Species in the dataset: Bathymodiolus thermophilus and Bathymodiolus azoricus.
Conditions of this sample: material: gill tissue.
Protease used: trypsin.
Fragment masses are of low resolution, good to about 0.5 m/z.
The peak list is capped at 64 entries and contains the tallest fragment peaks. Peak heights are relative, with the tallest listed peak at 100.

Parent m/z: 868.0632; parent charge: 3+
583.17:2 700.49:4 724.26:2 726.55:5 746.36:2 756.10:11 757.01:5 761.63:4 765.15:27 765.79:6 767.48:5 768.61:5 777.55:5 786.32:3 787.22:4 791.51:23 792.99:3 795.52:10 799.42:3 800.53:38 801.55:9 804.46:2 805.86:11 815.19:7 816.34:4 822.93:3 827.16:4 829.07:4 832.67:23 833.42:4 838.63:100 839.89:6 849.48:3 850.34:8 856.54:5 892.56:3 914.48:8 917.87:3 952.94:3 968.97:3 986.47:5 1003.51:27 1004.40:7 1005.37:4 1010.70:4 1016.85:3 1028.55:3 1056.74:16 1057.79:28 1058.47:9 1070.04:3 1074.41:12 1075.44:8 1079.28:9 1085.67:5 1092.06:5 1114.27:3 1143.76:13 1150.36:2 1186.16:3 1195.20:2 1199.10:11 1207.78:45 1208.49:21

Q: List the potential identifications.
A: TIEPAADASDDKANEAPSGNTTEQVA (99%)

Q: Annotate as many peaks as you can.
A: 583.17 [b6]; 756.10 [b15-H2O++]; 765.15 [b15++]; 791.51 [b16-H2O++]; 800.53 [b16++]; 856.54 [b9]; 952.94 [y19++]; 1003.51 [y10]; 1004.40 [y10 isotope]; 1058.47 [a11]; 1074.41 [y11]; 1075.44 [y11 isotope]; 1079.28 [b22++]; 1143.76 [b23++]; 1207.78 [b24++]